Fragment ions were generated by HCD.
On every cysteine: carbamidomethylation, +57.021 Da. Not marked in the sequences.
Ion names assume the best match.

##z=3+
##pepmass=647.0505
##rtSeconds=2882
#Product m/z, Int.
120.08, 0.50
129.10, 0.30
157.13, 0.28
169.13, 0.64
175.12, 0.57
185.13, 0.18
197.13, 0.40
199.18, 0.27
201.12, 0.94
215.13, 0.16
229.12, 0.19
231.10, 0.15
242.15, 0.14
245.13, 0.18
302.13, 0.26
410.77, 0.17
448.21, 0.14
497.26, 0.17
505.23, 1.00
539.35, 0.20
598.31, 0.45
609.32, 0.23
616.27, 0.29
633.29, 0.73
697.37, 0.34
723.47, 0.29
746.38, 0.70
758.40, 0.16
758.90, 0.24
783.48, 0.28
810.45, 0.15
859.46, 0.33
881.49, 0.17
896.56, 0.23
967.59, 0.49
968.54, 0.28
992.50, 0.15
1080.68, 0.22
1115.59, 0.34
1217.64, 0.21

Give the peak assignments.
175.12	y1
448.21	y4
505.23	y5
633.29	y6
746.38	y7
859.46	y8
185.13	b2
723.47	b7
410.77	b8²⁺
967.59	b9
1080.68	b10
616.27	y6-NH3
197.13	b4-NH3²⁺
157.13	a2
201.12	internal-TV
242.15	internal-LQ
245.13	internal-PF
539.35	internal-PKLTV
120.08	imm(F)

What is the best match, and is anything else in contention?
ALPKLTVPFLLLQGSADR (99%)

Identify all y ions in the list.
y1, y4, y5, y6, y7 and y8.